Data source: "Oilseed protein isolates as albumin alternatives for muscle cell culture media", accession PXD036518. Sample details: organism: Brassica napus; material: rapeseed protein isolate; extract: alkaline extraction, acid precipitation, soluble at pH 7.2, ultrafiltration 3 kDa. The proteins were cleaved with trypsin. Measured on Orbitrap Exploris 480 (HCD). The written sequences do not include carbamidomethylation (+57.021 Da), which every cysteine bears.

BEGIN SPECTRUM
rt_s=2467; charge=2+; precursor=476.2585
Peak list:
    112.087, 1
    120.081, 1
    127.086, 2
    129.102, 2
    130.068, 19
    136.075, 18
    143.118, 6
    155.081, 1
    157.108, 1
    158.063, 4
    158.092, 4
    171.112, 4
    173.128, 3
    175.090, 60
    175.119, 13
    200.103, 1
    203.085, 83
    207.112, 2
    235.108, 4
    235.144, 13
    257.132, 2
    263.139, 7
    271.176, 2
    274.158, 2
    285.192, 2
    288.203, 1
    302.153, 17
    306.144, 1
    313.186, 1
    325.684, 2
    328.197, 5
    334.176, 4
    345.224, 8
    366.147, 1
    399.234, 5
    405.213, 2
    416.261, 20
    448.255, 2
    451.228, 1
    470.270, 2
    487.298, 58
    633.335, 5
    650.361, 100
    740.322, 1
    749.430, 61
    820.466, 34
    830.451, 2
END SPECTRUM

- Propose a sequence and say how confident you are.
  MAVYAAGLR (prob. 99%)

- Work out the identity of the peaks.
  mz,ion
175.119,y1 +R
288.203,y2 +L
345.224,y3 +G
416.261,y4 +A
487.298,y5 +A
650.361,y6 +Y
325.684,y6 2+
749.430,y7 +V
820.466,y8 +A
203.085,b2 +MA
302.153,b3 +V
157.108,y1-H2O
158.092,y1-NH3
271.176,y2-NH3
328.197,y3-NH3
399.234,y4-NH3
470.270,y5-NH3
633.335,y6-NH3
175.090,a2
274.158,a3
143.118,internal AV-CO
171.112,internal AV
200.103,internal AAG
207.112,internal YA-CO
235.108,internal YA
235.144,internal VY-CO
263.139,internal VY
306.144,internal YAA
313.186,internal AAGL
334.176,internal AVY
405.213,internal AVYA
112.087,imm. R-NH3
136.075,imm. Y

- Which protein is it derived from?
  thioglucosidase (DARMORV10_C05P12980.1, A0A816KV60, Brassica napus), residues 453 to 461 (not unique: other genes encoding it, 11).